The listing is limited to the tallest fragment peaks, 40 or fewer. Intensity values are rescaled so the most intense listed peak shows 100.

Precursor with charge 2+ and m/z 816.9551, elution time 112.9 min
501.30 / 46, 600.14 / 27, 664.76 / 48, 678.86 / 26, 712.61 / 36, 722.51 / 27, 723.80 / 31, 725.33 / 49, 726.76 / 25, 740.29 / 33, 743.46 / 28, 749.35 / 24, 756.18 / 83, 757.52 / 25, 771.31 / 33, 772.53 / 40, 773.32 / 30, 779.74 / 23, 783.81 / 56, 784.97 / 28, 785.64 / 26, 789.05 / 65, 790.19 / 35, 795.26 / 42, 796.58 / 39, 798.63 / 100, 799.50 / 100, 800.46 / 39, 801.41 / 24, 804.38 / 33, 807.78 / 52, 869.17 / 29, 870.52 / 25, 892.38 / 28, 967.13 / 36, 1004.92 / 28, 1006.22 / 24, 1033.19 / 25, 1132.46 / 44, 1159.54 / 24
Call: FM[Oxidation]LQDLLGVVSPGLK 90%
Calculated monoisotopic mass: 1631.8957 Da
Precursor mass error: -0.0 ppm
Share of listed intensity explained: 22%
Cleavages seen: 5 of 14
Peak assignments:
y5	501.30
y6	600.14
y14++	743.46
y8	756.18
precursor-H2O++	807.78
y9	869.17
b9	1033.19
b10	1132.46

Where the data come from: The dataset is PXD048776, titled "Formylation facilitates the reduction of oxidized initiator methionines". The sample analysed here came from Escherichia coli. Experimental condition: method: C18 nanoLC, Orbitrap Fusion Lumos, positive mode, DDA CID. Enzymatic digestion was performed using trypsin. Peptide fragmentation: CID. Fragment masses are of low resolution, good to about 0.5 m/z.